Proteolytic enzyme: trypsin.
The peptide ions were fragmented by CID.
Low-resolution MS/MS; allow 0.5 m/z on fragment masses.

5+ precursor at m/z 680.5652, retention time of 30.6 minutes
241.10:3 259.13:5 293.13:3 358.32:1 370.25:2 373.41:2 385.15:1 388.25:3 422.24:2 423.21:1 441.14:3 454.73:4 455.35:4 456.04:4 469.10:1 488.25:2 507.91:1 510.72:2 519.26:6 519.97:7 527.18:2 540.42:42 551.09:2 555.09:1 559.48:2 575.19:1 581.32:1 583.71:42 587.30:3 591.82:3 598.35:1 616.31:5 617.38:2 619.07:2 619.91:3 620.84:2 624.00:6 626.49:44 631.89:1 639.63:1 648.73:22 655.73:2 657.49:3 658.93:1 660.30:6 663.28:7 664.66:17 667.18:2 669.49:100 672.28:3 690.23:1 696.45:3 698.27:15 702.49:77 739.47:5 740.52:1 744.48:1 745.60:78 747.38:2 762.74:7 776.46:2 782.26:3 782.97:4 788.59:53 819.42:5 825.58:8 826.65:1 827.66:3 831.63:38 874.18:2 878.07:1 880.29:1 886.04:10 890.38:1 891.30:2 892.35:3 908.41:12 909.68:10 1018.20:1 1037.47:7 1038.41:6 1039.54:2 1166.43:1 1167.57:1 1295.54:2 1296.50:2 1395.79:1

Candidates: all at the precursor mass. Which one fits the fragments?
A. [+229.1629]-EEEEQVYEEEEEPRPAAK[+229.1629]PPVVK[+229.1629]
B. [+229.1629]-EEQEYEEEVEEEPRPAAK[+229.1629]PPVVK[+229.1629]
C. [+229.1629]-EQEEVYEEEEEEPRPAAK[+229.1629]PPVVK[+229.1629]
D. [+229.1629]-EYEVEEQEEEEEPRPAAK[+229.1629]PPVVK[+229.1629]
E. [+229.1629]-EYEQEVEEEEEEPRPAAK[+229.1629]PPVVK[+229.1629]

B, which is [+229.1629]-EEQEYEEEVEEEPRPAAK[+229.1629]PPVVK[+229.1629].

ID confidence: 0.99
What each peak is: 540.42 (y11^3), 616.31 (b3), 617.38 (b3+i), 626.49 (y13^3), 648.73 (b8^2), 669.49 (y14^3), 698.27 (b9^2), 702.49 (y15^3), 745.60 (b4 or y16^3), 788.59 (y17^3), 831.63 (y18^3), 908.41 (b5), 1037.47 (b6)